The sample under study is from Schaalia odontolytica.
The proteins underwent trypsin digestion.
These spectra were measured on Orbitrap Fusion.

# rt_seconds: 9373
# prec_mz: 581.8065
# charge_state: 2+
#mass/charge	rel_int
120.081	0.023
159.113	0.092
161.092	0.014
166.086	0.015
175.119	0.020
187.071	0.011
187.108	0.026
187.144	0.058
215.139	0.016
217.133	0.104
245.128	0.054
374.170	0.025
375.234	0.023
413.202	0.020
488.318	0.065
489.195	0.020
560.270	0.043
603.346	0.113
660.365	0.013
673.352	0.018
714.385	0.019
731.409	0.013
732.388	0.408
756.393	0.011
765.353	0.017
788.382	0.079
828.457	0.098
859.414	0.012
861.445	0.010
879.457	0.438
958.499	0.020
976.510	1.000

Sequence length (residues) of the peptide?
Length: 10 residues.

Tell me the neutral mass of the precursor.
Multiplying (m/z − 1.00728) by 2 gives a neutral mass of 1161.598 Da.

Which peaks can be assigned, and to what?
976.510 y8 | 879.457 y7 | 732.388 y6 | 603.346 y5 | 217.133 internal PF-28 | 159.113 a2 | 788.382 b7 | 488.318 y4 | 187.144 internal IT-28 | 245.128 internal PF | 560.270 b5 | 187.108 b2 | 374.170 internal PFE | 375.234 y3 | 120.081 immonium F | 175.119 y1 | 489.195 internal PFED | 958.499 y8-18 | 215.139 internal IT | 861.445 y7-18

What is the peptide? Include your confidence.
SVPFEDITVR, probability 99%